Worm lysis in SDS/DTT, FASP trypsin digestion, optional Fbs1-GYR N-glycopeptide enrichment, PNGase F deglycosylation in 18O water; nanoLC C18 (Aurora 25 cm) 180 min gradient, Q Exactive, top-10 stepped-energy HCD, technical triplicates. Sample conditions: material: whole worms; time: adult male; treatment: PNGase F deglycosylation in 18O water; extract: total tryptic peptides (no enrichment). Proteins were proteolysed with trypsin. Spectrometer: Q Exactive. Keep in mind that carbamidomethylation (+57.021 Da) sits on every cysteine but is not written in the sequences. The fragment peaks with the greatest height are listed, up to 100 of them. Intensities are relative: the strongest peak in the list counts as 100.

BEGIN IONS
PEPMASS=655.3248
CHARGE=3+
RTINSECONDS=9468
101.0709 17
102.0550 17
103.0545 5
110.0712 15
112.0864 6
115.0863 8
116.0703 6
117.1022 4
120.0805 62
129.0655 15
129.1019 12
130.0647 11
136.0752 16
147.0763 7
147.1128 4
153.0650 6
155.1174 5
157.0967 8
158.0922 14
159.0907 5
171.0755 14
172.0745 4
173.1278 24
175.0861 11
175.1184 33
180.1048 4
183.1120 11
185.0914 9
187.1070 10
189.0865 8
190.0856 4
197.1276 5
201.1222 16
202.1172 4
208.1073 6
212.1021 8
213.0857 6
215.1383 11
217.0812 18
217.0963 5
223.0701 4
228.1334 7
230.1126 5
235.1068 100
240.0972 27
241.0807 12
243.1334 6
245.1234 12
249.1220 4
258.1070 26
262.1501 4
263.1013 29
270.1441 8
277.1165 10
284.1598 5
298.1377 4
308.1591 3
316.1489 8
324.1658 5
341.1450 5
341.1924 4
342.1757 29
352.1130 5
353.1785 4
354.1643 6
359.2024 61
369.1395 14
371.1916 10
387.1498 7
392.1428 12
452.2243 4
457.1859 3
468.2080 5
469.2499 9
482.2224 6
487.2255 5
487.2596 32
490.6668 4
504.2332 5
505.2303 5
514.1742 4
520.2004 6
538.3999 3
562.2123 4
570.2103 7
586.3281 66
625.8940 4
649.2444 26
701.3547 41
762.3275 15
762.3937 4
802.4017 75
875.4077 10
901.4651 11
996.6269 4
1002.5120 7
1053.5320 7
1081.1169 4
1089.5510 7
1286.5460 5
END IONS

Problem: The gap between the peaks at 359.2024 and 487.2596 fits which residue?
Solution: The peaks are 128.0572 apart, matching glutamine (Q) with residue mass 128.0586.

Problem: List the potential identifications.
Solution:
1) DFEQELLSTVTDVQPSR	very strong, 99%

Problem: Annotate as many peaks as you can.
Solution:
- 175.1184: y1
- 262.1501: y2
- 359.2024: y3
- 180.1048: y3 2+
- 487.2596: y4
- 586.3281: y5
- 701.3547: y6
- 802.4017: y7
- 901.4651: y8
- 1002.5120: y9
- 1089.5510: y10
- 263.1013: b2
- 392.1428: b3
- 520.2004: b4
- 649.2444: b5
- 762.3275: b6
- 875.4077: b7
- 158.0922: y1-NH3
- 245.1234: y2-NH3
- 341.1924: y3-H2O
- 342.1757: y3-NH3
- 469.2499: y4-H2O
- 235.1068: a2
- 157.0967: internal PS-CO
- 171.0755: internal ST-H2O
- 173.1278: internal LS-CO
- 183.1120: internal LS-H2O
- 185.0914: internal PS
- 189.0865: internal ST
- 201.1222: internal LS
- 215.1383: internal EL-CO
- 217.0812: internal TD
- 228.1334: internal VQ
- 230.1126: internal EQ-CO
- 240.0972: internal EQ-H2O
- 243.1334: internal EL
- 249.1220: internal FE-CO
- 258.1070: internal EQ
- 277.1165: internal FE
- 298.1377: internal VTD-H2O
- 316.1489: internal VTD
- 353.1785: internal QEL-H2O
- 369.1395: internal EQE-H2O
- 371.1916: internal QEL
- 387.1498: internal EQE
- 101.0709: imm(Q)
- 102.0550: imm(E)
- 112.0864: imm(R-NH3)
- 120.0805: imm(F)

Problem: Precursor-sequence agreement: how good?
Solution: With a calculated m/z of 655.3251, the error comes to -0.4 ppm.

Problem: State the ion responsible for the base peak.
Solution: That's a2 at m/z 235.1068, in other words the first 2 residues (DF), charge 1+, minus CO.

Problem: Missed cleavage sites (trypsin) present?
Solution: The peptide contains none.

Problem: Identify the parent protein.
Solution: Bm5748 (Bm5748, A0A0H5SBU6), residues 787 to 803.